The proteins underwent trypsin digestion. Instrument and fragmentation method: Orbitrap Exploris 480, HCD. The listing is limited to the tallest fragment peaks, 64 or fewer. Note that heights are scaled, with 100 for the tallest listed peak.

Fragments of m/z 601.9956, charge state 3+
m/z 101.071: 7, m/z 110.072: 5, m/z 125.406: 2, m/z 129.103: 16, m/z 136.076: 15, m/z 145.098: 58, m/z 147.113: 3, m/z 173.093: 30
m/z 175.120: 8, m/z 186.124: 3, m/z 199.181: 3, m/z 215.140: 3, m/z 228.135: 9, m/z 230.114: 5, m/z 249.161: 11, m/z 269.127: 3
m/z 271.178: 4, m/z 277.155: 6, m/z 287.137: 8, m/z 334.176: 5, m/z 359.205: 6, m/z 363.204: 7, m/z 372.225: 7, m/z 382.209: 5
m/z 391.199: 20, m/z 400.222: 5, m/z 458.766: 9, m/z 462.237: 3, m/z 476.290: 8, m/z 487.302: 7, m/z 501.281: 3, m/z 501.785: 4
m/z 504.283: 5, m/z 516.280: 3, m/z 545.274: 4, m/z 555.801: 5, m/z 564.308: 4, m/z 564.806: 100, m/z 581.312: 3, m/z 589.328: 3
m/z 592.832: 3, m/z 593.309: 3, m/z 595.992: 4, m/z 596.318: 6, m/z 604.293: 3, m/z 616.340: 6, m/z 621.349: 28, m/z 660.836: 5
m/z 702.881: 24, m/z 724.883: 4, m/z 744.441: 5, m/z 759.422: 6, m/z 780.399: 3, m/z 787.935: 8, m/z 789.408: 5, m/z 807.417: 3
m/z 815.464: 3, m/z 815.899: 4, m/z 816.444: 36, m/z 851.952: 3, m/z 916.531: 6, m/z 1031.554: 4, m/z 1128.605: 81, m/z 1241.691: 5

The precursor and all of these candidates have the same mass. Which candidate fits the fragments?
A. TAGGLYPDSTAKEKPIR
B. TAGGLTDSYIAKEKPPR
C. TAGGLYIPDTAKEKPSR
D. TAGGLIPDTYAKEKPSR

TAGGLYIPDTAKEKPSR (C). b and y ion matches: 12 for A, 11 for B, 21 for C and 15 for D.

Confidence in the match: 99%
Ion assignments: 136.076 is imm Y | 145.098 is a2 | 173.093 is b2 | 175.120 is y1 | 228.135 is int. GGL | 230.114 is b3 | 249.161 is int. LY-CO | 269.127 is b4-H2O | 277.155 is int. LY | 287.137 is b4 | 334.176 is int. GLY | 359.205 is y3 | 372.225 is a5 | 382.209 is b5-H2O | 391.199 is int. GGLY | 400.222 is b5 | 458.766 is y8^2 | 487.302 is y4 | 516.280 is y9^2 | 545.274 is b6-H2O | 555.801 is y10-H2O^2 | 564.806 is y10^2 | 595.992 is p-H2O^3 | 596.318 is p-NH3^3 | 616.340 is y5 | 621.349 is y11^2 | 702.881 is y12^2 | 744.441 is y6 | 759.422 is y13^2 | 787.935 is y14^2 | 816.444 is y15^2 | 916.531 is y8 | 1031.554 is y9 | 1128.605 is y10 | 1241.691 is y11